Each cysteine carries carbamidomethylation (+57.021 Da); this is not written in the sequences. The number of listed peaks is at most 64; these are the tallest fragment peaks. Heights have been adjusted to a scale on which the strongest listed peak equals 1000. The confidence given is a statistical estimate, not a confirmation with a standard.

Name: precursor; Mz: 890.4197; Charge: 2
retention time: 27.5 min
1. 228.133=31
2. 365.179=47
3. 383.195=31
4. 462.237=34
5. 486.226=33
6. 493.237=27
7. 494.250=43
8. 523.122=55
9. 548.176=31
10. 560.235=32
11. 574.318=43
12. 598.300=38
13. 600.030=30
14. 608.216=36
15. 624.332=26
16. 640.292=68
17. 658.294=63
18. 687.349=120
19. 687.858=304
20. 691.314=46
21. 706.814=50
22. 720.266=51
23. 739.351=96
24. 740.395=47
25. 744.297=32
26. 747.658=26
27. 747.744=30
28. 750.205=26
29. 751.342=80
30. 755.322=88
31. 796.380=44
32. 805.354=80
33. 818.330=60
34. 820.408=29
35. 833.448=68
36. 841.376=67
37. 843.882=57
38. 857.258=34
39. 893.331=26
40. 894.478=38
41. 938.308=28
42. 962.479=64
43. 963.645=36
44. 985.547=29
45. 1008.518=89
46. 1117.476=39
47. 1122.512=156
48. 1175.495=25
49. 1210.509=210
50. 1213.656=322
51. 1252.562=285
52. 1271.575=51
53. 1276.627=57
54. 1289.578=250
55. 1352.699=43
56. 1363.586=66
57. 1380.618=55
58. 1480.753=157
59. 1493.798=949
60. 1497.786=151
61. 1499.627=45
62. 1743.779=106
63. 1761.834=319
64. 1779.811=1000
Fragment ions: 365.179 (y(3)); 493.237 (y(4)); 833.448 (y(7)); 962.479 (y(8)); 1122.512 (y(9)); 805.354 (y(13) 2+); 658.294 (b(6)); 818.330 (b(7)); 640.292 (b(6)-H2O); 1779.811 (precursor)
Match: VATEQECENLLQSMK [high]
PTMs: only the fixed ones | Calculated monoisotopic mass: 1778.8179 Da | Backbone bonds with an ion: 6 of 14 | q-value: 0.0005 | Source protein: Translation initiation factor 3 N-terminal domain-containing protein (PDIGIT_LOCUS5423, A0A9W4UAK2) | Protein positions: 245-259 | Species: Periconia digitata | Order taken from the database: V1-A2, T3-E6, N9-L11, S13-K15

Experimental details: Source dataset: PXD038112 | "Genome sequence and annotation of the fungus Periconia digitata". Species of origin: Periconia digitata. Digestion protease: trypsin. The experiment used timsTOF Pro as its mass spectrometer.